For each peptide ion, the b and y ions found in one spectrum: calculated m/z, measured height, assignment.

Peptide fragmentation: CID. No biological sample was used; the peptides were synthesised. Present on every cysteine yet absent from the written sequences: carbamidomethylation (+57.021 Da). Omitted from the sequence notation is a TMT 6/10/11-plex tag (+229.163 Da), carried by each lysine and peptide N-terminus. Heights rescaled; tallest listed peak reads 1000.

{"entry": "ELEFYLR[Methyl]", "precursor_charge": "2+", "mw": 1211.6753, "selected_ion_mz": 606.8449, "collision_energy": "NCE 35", "mz_values": [189.13, 302.22, 359.21, 465.28, 472.30, 601.34, 612.35, 741.39, 748.41, 854.48, 911.47, 1024.56], "intensity_values": [200, 40, 310, 80, 220, 290, 240, 180, 550, 440, 1000, 690], "annotation": ["y(1)+", "y(2)+", "b(1)+", "y(3)+", "b(2)+", "b(3)+", "y(4)+", "y(5)+", "b(4)+", "y(6)+", "b(5)+", "b(6)+"]}

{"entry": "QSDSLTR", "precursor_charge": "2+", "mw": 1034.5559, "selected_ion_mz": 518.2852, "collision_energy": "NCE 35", "mz_values": [175.12, 276.17, 358.23, 389.25, 445.26, 476.28, 560.29, 591.31, 647.32, 678.34, 760.40, 861.45], "intensity_values": [91, 18, 73, 18, 55, 1000, 927, 18, 127, 109, 182, 182], "annotation": ["y(1)+", "y(2)+", "b(1)+", "y(3)+", "b(2)+", "y(4)+", "b(3)+", "y(5)+", "b(4)+", "y(6)+", "b(5)+", "b(6)+"]}

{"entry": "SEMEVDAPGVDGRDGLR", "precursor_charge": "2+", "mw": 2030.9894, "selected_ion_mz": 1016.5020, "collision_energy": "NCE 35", "mz_values": [345.22, 446.24, 460.25, 577.29, 673.37, 706.33, 793.88, 805.40, 844.39, 920.42, 929.45, 944.49, 991.46, 1041.54, 1112.58, 1227.61, 1244.60, 1326.68, 1359.63, 1572.75, 1687.78, 1857.89], "intensity_values": [90, 20, 20, 10, 170, 80, 30, 40, 30, 1000, 40, 20, 80, 20, 300, 10, 20, 20, 230, 20, 140, 10], "annotation": ["y(3)+", "b(2)+", "y(4)+", "b(3)+", "y(6)+", "b(4)+", "y(15)++", "b(5)+", "b(14)++", "b(6)+", "b(16)++", "y(9)+", "b(7)+", "y(10)+", "y(11)+", "y(12)+", "b(10)+", "y(13)+", "b(11)+", "b(13)+", "b(14)+", "b(16)+"]}

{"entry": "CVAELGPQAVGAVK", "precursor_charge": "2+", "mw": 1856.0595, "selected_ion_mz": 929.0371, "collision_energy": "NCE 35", "mz_values": [376.28, 390.20, 475.34, 489.27, 499.81, 546.38, 560.31, 603.40, 684.91, 689.35, 702.47, 773.51, 802.43, 859.45, 901.57, 956.51, 998.62, 1055.64, 1084.57, 1155.60, 1168.73, 1254.67, 1297.77, 1311.69, 1368.80, 1382.73, 1467.87, 1481.80], "intensity_values": [310, 240, 170, 210, 10, 110, 280, 560, 10, 1000, 250, 190, 790, 670, 90, 20, 550, 960, 160, 240, 410, 320, 150, 70, 190, 120, 80, 160], "annotation": ["y(1)+", "b(1)+", "y(2)+", "b(2)+", "y(8)++", "y(3)+", "b(3)+", "y(4)+", "y(12)++", "b(4)+", "y(5)+", "y(6)+", "b(5)+", "b(6)+", "y(7)+", "b(7)+", "y(8)+", "y(9)+", "b(8)+", "b(9)+", "y(10)+", "b(10)+", "y(11)+", "b(11)+", "y(12)+", "b(12)+", "y(13)+", "b(13)+"]}

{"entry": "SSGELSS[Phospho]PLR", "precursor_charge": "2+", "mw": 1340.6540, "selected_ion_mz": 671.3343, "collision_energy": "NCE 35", "mz_values": [288.20, 317.20, 376.69, 385.26, 404.23, 461.26, 469.72, 513.24, 552.25, 590.30, 639.29, 703.38, 752.37, 790.41, 881.41, 938.43, 957.41, 1025.47, 1167.55], "intensity_values": [20, 50, 120, 1000, 30, 70, 40, 20, 70, 390, 520, 180, 110, 90, 10, 20, 30, 30, 150], "annotation": ["y(2)+", "b(1)+", "y(6)++", "y(3)+", "b(2)+", "b(3)+", "y(8)++", "y(9)++", "y(4)+", "b(4)+", "y(5)+", "b(5)+", "y(6)+", "b(6)+", "y(7)+", "y(8)+", "b(7)+", "y(9)+", "b(9)+"]}

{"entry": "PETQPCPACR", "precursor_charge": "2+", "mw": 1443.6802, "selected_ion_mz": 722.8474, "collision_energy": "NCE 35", "mz_values": [327.22, 335.15, 456.27, 503.24, 557.31, 663.27, 685.37, 760.32, 782.42, 888.38, 942.46, 989.43, 1110.55, 1118.47, 1270.58], "intensity_values": [10, 30, 520, 250, 270, 90, 960, 1000, 30, 160, 540, 680, 170, 70, 210], "annotation": ["b(1)+", "y(2)+", "b(2)+", "y(4)+", "b(3)+", "y(5)+", "b(4)+", "y(6)+", "b(5)+", "y(7)+", "b(6)+", "y(8)+", "b(8)+", "y(9)+", "b(9)+"]}